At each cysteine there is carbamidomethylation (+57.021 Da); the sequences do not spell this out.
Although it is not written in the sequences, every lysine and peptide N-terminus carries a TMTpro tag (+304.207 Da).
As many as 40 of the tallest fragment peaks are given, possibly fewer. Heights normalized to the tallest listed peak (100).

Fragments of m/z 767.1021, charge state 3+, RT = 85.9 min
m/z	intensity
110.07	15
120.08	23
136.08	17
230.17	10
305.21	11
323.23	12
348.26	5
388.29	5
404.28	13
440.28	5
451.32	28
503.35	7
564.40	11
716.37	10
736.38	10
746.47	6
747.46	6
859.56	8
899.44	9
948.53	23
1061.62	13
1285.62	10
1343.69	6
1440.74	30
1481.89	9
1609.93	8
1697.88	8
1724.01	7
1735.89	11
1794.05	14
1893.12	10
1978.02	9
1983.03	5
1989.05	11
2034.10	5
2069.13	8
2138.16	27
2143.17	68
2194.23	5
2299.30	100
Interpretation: VVVSGLPPSGSWQDLK and a sodium ion in place of a proton (+21.982 Da), position not fixed by the fragments (0.90)
Peak labels:
305.21,cleaved tag
404.28,b1
451.32,y1
503.35,b2
564.40,y2
746.47,b5
859.56,b6
1343.69,y9
1440.74,y10
1697.88,y13
1735.89,b14
2299.30,prec

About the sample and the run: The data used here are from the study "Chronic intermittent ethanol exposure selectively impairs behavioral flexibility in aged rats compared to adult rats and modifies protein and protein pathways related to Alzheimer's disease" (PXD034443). Organism of origin: Rattus norvegicus. Sample details: material: hippocampus; time: young adult (8 weeks old at start); tmt mix: ethanol gavage and water gavage rats; fraction: 13. Proteolytic enzyme: trypsin. Recorded on Q Exactive HF.